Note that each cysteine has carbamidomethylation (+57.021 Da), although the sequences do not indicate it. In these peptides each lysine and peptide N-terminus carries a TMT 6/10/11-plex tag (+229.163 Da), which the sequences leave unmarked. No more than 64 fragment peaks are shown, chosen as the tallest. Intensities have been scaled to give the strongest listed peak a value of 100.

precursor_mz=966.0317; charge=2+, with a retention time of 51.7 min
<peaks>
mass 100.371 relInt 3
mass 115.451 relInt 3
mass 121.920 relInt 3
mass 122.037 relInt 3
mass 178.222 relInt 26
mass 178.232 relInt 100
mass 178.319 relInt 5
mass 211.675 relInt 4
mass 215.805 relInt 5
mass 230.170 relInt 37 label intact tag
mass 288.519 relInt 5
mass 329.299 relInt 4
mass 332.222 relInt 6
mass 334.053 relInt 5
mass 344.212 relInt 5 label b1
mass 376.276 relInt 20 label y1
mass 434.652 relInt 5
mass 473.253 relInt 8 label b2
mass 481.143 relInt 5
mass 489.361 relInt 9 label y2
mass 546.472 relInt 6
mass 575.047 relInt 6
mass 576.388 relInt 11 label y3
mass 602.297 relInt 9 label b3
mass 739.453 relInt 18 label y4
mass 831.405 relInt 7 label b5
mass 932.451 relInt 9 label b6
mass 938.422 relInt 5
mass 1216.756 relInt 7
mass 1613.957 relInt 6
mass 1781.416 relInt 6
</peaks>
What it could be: {"NEETQTFIYSLK": "very strong, 99%"}
Modified residues: only the fixed ones
Theoretical neutral mass: 1930.0453 Da
Matched intensity: 38%
Bond coverage: 9 of 11
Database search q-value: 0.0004
Neutral mass: 1930.049 Da
Order taken from the database: T4-Q5, F7-I8

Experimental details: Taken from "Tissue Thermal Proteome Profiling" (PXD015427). The sample is from Rattus norvegicus. Heated tissue or blood lysates processed with modified SP3, trypsin digestion, TMT10 labelling; shotgun LC-MS/MS on Q Exactive and Orbitrap Fusion Lumos. The peptides come from proteins digested with trypsin. Peptides were fragmented with HCD.